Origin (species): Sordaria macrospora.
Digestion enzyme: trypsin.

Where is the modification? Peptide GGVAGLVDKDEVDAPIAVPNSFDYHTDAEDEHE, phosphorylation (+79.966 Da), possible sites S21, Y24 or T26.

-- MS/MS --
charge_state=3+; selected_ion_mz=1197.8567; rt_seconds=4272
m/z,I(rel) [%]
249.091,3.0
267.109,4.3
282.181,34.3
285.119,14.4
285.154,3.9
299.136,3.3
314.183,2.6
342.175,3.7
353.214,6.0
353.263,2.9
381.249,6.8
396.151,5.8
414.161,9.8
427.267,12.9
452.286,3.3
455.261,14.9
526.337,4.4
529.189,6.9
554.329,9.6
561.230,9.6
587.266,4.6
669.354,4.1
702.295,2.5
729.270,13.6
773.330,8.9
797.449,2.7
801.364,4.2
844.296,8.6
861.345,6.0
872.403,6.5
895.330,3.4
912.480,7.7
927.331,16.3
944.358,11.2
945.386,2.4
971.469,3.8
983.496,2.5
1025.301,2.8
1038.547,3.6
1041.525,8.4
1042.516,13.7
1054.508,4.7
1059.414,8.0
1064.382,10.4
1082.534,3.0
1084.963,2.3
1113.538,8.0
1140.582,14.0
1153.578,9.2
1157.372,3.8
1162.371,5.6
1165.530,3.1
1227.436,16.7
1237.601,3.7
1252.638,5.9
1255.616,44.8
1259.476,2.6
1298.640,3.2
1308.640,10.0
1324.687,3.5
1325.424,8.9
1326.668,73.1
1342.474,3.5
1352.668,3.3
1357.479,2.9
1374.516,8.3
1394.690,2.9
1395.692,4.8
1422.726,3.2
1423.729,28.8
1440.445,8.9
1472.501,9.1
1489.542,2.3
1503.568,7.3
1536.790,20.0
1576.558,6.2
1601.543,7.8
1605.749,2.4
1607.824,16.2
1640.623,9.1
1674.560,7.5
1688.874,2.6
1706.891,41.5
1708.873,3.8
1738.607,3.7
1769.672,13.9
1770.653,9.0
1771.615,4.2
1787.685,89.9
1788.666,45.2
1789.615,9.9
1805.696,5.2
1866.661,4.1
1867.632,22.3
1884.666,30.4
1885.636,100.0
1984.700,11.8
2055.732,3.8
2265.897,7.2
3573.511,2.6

Site: T26. Peptide: GGVAGLVDKDEVDAPIAVPNSFDYHT[Phospho]DAEDEHE. The evidence from y8 at 1025.301 and y9 at 1162.371 fits T26 and not Y24. The modification must be on T26, not on S21, to fit y9 at 1162.371, y10 at 1325.424 and y11 at 1440.445.

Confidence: very strong, 98%
Marked peaks:
ion	m/z
y2-H2O	267.109
internal API	282.181
y2	285.119
b4	285.154
internal PNS	299.136
a5	314.183
b5	342.175
internal PIAV	381.249
y3-H2O	396.151
y3	414.161
a6	427.267
b6	455.261
a7	526.337
y4	529.189
b7	554.329
internal PNSFD	561.230
b8	669.354
y6	729.270
b9	797.449
y7	844.296
b10	912.480
y8-H3PO4	927.331
y8	1025.301
b11	1041.525
y9-H3PO4	1064.382
b12	1140.582
y9	1162.371
y10-H3PO4	1227.436
b13-H2O	1237.601
b13	1255.616
b14-H2O	1308.640
y10	1325.424
b14	1326.668
y11-H3PO4	1342.474
y11	1440.445
y12-H3PO4	1489.542
b16	1536.790
y13-H3PO4	1576.558
b17	1607.824
y13	1674.560
b18-H2O	1688.874
b18	1706.891
y15-H3PO4	1787.685
y15-H2O	1867.632
y15	1885.636
y16	1984.700
y17	2055.732
y19	2265.897